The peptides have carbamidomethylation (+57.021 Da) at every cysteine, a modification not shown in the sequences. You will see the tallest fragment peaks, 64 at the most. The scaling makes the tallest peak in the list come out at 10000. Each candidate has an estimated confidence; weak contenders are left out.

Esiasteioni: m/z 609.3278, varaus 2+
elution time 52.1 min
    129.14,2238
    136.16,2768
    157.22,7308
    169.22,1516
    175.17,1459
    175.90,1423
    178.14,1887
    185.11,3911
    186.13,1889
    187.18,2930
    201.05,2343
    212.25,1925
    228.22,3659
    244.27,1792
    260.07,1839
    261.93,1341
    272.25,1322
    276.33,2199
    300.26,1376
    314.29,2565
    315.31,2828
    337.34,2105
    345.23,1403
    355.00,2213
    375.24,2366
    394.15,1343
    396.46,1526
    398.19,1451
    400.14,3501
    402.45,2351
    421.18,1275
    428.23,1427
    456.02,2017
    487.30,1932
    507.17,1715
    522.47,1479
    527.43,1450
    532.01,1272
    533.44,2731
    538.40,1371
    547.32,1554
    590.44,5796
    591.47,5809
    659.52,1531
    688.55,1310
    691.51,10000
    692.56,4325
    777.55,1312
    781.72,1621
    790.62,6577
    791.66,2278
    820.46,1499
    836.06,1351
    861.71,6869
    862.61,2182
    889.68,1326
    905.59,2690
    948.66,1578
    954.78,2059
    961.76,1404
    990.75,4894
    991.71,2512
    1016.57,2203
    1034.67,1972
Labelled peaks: y1 at 175.17 | y2 at 276.33 | y3 at 375.24 | y5 at 590.44 | y6 at 691.51 | y7 at 790.62 | y8 at 861.71 | y9 at 990.75 | b3 at 228.22 | b5 at 428.23 | b6 at 527.43 | y1-18 at 157.22 | y6 isotope at 692.56 | y7 isotope at 791.66 | y8 isotope at 862.61 | y9 isotope at 991.71
Interpretation: GGIEAVTSQVTR
Match confidence: 99%
Molecular formula: C50H88N16O19
Share of listed intensity explained: 41%
Protein's organism: Deinococcus radiodurans

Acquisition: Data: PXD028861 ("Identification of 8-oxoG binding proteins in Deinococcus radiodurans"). organism=Deinococcus radiodurans R1 = ATCC 13939 = DSM 20539. The study searches for proteins in Deinococcus radiodurans that preferentially bind RNA carrying the oxidative lesion 8-oxoG. Whole-cell lysates were pulled down with biotinylated RNA oligonucleotides carrying 8-oxoG or unmodified guanine, and the bound proteins were identified by LC-MS/MS and compared between the two baits. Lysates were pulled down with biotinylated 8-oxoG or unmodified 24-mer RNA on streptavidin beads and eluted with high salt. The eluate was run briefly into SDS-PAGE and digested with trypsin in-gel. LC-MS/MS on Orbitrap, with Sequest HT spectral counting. Conditions of this sample: strain: R1 (ATCC 13939); material: whole-cell lysate; genotype: wild type; treatment: 8-oxoG-modified RNA bait; medium: TGY; time: harvested at OD600 0.8; extract: RNA affinity pull-down eluate. Peptides were produced with trypsin as the protease. Tandem mass spectra were obtained by HCD. The fragment scans are low resolution (about ±0.5 m/z).